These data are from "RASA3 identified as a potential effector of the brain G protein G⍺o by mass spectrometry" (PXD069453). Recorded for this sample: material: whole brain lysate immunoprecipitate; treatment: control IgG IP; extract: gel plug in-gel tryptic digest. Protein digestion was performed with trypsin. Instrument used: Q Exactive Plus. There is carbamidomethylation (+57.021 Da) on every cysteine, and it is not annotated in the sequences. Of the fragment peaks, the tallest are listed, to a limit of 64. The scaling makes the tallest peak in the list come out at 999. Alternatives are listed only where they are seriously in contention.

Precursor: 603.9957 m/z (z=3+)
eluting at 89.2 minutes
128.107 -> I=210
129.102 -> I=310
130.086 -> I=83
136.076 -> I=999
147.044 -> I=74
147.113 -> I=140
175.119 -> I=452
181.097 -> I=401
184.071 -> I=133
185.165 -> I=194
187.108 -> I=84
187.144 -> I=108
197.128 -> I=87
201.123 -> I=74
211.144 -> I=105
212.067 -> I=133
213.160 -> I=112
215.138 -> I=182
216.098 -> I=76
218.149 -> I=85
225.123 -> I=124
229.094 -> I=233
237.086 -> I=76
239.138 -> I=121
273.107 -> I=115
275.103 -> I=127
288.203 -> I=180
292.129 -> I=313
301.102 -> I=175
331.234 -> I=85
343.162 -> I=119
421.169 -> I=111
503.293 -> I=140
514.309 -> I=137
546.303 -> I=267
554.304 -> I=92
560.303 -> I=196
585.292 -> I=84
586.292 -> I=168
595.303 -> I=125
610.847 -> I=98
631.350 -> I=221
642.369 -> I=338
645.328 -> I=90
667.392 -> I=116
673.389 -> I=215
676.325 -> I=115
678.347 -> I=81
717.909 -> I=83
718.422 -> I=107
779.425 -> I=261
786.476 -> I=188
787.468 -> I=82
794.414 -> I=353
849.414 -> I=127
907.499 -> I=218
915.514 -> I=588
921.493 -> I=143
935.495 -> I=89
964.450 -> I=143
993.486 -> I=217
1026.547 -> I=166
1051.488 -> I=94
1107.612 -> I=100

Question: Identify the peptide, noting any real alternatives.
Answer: NNFTLLTNLHGAPNKR - 99%

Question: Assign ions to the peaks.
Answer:
175.119 → y1 +R
514.309 → y4 +PNK
642.369 → y6 +GA
779.425 → y7 +H
1107.612 → y10 +TNL
554.304 → y10 2+
610.847 → y11 2+ +L
667.392 → y12 2+ +L
717.909 → y13 2+ +T
229.094 → b2 +NN
212.067 → b2-NH3
Another precursor seems to contribute: YQELINDIAK [z=2] - y1 147.113, y2 218.149, b2 292.129, y3 331.234, b3 421.169, y5 560.303, y6 673.389, y7 786.476, y8 915.514